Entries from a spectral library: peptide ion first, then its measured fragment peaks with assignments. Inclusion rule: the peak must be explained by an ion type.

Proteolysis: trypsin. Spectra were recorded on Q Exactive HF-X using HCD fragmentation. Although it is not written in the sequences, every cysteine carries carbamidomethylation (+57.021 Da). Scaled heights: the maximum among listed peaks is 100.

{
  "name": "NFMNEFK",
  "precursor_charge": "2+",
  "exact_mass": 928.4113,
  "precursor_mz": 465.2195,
  "MZ": [104.055, 120.083, 129.104, 130.088, 147.115, 234.127, 262.123, 294.185, 375.138, 405.219, 537.274, 668.316],
  "abundance": [30, 48, 100, 31, 40, 56, 8, 29, 13, 9, 32, 44],
  "annotation": ["M immonium", "F immonium", "y1-H2O+", "y1-NH3+", "y1+", "a2+", "b2+", "y2+", "internal-MNE", "y3-H2O+", "y4+", "y5+"]
}
Confidence: 0.95

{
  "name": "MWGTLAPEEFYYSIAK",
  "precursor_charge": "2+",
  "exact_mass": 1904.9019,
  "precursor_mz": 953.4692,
  "MZ": [104.055, 129.105, 136.078, 159.094, 218.153, 254.153, 272.164, 290.136, 318.131, 327.148, 343.202, 345.159, 375.153, 418.272, 458.188, 476.202, 571.276, 581.339, 642.314, 660.325, 666.282, 744.407, 829.352, 1246.615, 1317.655, 1430.741, 1588.805],
  "abundance": [9, 7, 18, 12, 10, 10, 8, 47, 31, 12, 8, 9, 12, 11, 14, 13, 9, 10, 17, 9, 7, 8, 7, 100, 41, 12, 16],
  "annotation": ["M immonium", "y1-H2O+", "Y immonium", "W immonium", "y2+", "internal-GTL-H2O", "internal-GTL", "a2+", "b2+", "internal-WGT-H2O", "internal-GTLA", "internal-WGT", "b3+", "y4+", "b4-H2O+", "b4+", "b5-H2O+", "y5+", "b6-H2O+", "b6+", "internal-PEEFY", "y6+", "internal-PEEFYY", "y10+", "y11+", "y12+", "y14+"]
}
Confidence: 0.99